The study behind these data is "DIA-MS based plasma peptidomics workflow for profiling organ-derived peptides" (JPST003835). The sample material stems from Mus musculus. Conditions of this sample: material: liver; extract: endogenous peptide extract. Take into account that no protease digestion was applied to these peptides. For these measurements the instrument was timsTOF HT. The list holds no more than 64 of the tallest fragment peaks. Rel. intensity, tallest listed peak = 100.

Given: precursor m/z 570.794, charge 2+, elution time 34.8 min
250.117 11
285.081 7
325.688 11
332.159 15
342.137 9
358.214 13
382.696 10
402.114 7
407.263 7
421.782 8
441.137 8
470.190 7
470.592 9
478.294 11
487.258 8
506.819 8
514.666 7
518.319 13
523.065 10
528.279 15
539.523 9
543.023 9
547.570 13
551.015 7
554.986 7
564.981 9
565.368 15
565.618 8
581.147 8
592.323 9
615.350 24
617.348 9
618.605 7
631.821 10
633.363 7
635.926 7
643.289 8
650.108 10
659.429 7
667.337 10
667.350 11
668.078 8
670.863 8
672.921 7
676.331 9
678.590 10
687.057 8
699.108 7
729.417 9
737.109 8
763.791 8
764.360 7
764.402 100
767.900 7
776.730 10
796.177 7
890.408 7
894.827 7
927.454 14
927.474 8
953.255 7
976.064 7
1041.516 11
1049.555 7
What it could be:
  VNYPFLEKM	almost certain, 99%
PTMs: none | Intensity explained: 26% | Bonds covered: 4 of 8 | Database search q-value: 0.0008 | Protein: Inter alpha-trypsin inhibitor, heavy chain 4 (Itih4, A6X935) | Neutral mass: 1139.573 Da
Annotated peaks: 358.214 -> internal PFL; 487.258 -> b8-H2O^2+; 615.350 -> internal PFLEK; 667.350 -> y5; 764.402 -> y6; 927.474 -> y7; 1041.516 -> y8